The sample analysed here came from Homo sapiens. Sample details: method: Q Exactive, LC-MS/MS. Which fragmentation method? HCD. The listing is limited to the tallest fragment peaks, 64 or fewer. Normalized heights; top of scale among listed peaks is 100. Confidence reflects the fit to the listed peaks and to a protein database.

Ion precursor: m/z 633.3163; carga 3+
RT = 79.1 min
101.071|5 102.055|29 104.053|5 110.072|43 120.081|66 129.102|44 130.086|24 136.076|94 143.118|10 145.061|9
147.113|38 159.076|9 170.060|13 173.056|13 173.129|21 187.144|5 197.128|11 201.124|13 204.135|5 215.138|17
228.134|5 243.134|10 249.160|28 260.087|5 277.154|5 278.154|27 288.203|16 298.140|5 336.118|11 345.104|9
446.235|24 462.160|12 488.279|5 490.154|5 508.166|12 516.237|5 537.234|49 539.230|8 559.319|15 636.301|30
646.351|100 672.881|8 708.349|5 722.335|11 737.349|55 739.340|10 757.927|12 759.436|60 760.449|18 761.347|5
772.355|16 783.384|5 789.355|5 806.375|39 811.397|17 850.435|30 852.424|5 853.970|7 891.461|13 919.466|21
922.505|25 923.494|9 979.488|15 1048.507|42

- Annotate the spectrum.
  * 136.08 = imm(Y)
* 737.35 = y7
* 537.23 = y5
* 129.10 = y1-H2O
* 1048.51 = b9
* 806.38 = b7
* 147.11 = y1
* 636.30 = y6
* 850.44 = y8
* 102.06 = imm(E)
* 249.16 = a2
* 278.15 = y2
* 130.09 = y1-NH3
* 919.47 = b8
* 173.13 = int. LS-CO
* 215.14 = int. IT
* 811.40 = y15(2+)
* 173.06 = int. DG
* 201.12 = int. LS
* 197.13 = int. IT-H2O
* 243.13 = int. IE
* 145.06 = int. GS
* 187.14 = int. IT-CO
* 260.09 = int. GSD
* 228.13 = int. NI
* 104.05 = imm(M)
* 789.36 = b7-NH3
* 277.15 = b2

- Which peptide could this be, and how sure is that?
  YLSRDGNIEITVGSDMK
Conf.: confident, 99%
Other candidates: none found

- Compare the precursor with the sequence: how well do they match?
  By calculation the m/z is 633.3157, which means an error of +1.0 ppm.

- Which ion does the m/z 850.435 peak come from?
  The ion at m/z 850.435 is y8, corresponding to the last 8 residues (ITVGSDMK), charge 1+.

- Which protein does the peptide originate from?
  Alpha-aminoadipic semialdehyde synthase, mitochondrial (AASS, Q9UDR5), residues 498 to 514.